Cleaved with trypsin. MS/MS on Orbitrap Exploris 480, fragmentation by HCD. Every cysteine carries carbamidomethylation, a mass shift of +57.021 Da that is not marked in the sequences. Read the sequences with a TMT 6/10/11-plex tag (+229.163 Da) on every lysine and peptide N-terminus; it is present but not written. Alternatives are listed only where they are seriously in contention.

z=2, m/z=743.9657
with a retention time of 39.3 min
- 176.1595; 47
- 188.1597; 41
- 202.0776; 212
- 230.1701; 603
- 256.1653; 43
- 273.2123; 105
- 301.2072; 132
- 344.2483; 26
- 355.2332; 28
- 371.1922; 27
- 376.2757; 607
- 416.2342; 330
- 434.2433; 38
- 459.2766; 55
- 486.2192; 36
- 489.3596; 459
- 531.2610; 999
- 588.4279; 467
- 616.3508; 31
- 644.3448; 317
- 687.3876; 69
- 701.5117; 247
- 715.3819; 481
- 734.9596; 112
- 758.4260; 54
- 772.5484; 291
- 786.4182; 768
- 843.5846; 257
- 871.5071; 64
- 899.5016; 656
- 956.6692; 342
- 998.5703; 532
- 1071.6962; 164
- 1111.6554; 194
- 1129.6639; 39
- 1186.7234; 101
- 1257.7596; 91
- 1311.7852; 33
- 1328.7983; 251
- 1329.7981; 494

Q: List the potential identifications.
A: ADDLAAIVIK
ID confidence: 99%

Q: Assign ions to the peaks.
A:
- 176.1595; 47 none
- 188.1597; 41 none
- 202.0776; 212 none
- 230.1701; 603 intact tag
- 256.1653; 43 internal LAA
- 273.2123; 105 a(1)
- 301.2072; 132 b(1)
- 344.2483; 26 none
- 355.2332; 28 internal AAIV
- 371.1922; 27 internal DLAA
- 376.2757; 607 y(1)
- 416.2342; 330 b(2)
- 434.2433; 38 none
- 459.2766; 55 none
- 486.2192; 36 none
- 489.3596; 459 y(2)
- 531.2610; 999 b(3)
- 588.4279; 467 y(3)
- 616.3508; 31 a(4)
- 644.3448; 317 b(4)
- 687.3876; 69 a(5)
- 701.5117; 247 y(4)
- 715.3819; 481 b(5)
- 734.9596; 112 precursor-H2O^2
- 758.4260; 54 a(6)
- 772.5484; 291 y(5)
- 786.4182; 768 b(6)
- 843.5846; 257 y(6)
- 871.5071; 64 a(7)
- 899.5016; 656 b(7)
- 956.6692; 342 y(7)
- 998.5703; 532 b(8)
- 1071.6962; 164 y(8)
- 1111.6554; 194 b(9)
- 1129.6639; 39 none
- 1186.7234; 101 y(9)
- 1257.7596; 91 none
- 1311.7852; 33 none
- 1328.7983; 251 none
- 1329.7981; 494 none

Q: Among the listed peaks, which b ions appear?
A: b1, b2, b3, b4, b5, b6, b7, b8 and b9.

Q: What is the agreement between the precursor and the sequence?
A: Error in ppm: -0.3 (calculated m/z 743.9659).